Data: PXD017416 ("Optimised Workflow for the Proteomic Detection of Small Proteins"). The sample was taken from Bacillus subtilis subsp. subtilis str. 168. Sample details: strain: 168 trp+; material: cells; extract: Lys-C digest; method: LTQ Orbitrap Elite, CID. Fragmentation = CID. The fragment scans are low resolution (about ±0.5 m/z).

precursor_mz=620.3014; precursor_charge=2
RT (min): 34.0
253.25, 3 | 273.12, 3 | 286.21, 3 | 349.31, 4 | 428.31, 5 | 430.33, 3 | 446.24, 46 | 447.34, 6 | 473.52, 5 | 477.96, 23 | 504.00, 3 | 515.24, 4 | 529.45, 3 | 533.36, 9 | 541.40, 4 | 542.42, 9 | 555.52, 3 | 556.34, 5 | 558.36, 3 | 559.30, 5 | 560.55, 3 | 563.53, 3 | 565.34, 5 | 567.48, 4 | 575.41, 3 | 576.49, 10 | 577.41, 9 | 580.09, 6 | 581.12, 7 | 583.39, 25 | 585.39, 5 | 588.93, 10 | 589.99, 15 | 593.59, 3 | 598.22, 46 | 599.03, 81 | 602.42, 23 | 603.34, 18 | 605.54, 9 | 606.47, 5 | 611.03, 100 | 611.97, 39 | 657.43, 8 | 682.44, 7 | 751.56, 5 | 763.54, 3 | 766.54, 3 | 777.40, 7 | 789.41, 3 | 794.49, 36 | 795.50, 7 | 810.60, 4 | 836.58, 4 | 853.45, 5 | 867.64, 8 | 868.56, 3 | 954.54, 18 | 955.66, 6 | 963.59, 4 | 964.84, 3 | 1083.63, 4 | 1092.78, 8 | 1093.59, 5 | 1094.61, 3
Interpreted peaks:
  349.31 y3
  446.24 y4
  583.39 y5
  682.44 y6
  810.60 y7
  867.64 y8
  954.54 y9
  477.96 y9++
  1083.63 y10
  542.42 y10++
  286.21 b2
  430.33 b4
  558.36 b5
  657.43 b6
  794.49 b7
  1093.59 b10
  428.31 y4-H2O
  565.34 y5-H2O
  533.36 y10-H2O++
  541.40 b5-NH3
  777.40 b7-NH3
  611.03 parent-H2O++
  447.34 y4 isotope
  795.50 b7 isotope
  868.56 y8 isotope
  955.66 y9 isotope
  1094.61 b10 isotope
Potential peptides:
1. (carb)-LESGQVHPSDK (confidence 85%)
2. another sequence or form (confidence 15%)
Modifications: carbamylation on the N-terminus
Elemental formula: C51H82N16O20
Theoretical neutral mass: 1238.5891 Da
Mass error: -0.7 ppm
Cleavages seen: 9 of 10
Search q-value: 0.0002
From protein: tRNA-2-methylthio-N(6)-dimethylallyladenosine synthase (miaB, O31778)
Organism: Bacillus subtilis
Measured neutral mass: 1238.588 Da